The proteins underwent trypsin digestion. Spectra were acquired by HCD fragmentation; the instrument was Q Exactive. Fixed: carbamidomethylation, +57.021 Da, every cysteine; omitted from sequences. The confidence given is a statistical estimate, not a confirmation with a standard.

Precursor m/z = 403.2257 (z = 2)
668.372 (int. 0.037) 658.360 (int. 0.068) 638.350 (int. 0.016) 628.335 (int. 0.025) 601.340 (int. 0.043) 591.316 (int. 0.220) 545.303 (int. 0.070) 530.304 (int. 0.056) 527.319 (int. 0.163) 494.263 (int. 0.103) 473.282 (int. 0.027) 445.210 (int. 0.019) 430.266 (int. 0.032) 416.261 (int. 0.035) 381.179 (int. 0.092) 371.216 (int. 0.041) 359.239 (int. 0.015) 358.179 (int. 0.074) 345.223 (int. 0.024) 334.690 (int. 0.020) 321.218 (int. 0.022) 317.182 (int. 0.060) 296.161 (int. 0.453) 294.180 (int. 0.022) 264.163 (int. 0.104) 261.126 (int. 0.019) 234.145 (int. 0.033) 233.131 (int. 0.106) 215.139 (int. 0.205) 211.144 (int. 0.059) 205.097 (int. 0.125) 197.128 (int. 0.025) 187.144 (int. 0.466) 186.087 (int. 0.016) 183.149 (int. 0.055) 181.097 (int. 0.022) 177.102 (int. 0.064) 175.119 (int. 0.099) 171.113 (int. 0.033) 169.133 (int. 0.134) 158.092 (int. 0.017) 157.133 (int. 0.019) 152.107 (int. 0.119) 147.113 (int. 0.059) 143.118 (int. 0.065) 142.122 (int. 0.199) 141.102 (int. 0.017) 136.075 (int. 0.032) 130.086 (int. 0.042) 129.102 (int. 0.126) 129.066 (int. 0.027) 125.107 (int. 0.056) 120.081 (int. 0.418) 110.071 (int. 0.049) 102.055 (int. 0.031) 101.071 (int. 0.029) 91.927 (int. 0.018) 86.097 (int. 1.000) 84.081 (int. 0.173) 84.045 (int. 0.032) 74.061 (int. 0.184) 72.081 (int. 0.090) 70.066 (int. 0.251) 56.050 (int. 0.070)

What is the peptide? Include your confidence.
LTPLM[+15.9949]SK, probability 0.90

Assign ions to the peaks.
y1 +K = 147.113; y2 +S = 234.145; y3 +M[+15.9949] = 381.179; y4 +L = 494.263; y5 +P = 591.316; y5(2+) = 296.161; b2 +LT = 215.139; y1-H2O = 129.102; y1-NH3 = 130.086; y3-CH4SO = 317.182; y4-CH4SO = 430.266; y5-CH4SO = 527.319; y5-CH4SO(2+) = 264.163; b2-H2O = 197.128; b3-H2O = 294.180; a2 = 187.144; int. PL-CO = 183.149; int. PL = 211.144; int. LM[+15.9949]-CO = 233.131; int. LM[+15.9949] = 261.126; int. PLM[+15.9949] = 358.179; int. PLM[+15.9949]S = 445.210; P immonium = 70.066; T immonium = 74.061; K-NH3 immonium = 84.081; L/I immonium = 86.097

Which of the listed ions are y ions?
y1, y2, y3, y4 and y5.